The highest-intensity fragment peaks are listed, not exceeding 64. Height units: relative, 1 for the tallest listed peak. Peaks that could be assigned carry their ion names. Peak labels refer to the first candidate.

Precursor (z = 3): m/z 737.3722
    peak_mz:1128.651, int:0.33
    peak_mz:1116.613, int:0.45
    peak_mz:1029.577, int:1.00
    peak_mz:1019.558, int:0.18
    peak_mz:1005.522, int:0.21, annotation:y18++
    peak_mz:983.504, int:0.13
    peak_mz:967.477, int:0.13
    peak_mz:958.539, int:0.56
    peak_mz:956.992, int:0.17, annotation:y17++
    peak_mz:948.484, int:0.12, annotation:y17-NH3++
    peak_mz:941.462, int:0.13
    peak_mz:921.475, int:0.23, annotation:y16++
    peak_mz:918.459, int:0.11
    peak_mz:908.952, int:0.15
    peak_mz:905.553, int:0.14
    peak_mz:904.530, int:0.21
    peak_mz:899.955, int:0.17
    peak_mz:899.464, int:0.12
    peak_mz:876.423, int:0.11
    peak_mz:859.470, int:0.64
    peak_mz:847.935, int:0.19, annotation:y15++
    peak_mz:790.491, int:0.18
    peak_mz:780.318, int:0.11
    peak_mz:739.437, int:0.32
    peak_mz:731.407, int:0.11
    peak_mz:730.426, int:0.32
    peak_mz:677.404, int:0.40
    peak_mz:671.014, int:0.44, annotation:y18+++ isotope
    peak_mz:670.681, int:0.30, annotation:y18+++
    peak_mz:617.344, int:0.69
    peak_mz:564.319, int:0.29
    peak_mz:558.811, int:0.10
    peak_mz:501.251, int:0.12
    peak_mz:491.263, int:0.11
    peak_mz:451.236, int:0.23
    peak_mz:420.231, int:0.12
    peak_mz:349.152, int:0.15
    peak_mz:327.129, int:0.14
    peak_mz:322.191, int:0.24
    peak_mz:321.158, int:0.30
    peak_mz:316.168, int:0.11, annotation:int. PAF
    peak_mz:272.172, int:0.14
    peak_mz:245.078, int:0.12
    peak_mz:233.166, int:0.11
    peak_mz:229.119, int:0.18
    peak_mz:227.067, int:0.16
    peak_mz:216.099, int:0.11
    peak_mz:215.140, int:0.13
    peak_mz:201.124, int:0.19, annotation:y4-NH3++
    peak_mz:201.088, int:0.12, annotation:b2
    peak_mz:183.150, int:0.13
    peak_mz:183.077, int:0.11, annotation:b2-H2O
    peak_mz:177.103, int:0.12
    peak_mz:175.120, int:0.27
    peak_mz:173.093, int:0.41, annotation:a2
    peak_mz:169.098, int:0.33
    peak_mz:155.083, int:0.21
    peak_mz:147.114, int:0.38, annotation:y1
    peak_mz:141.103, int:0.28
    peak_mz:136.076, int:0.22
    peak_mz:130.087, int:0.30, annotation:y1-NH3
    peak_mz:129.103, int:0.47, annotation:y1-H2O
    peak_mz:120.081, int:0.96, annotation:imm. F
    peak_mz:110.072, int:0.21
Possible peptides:
* EAPAFVEQATEQQILVTGIK and a calcium ion in place of two protons (+37.947 Da), position not fixed by the fragments - 40%
* something else - 60%
Precursor neutral mass: 2209.095 Da

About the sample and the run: The proteins were cleaved with trypsin. Precursors were fragmented using HCD.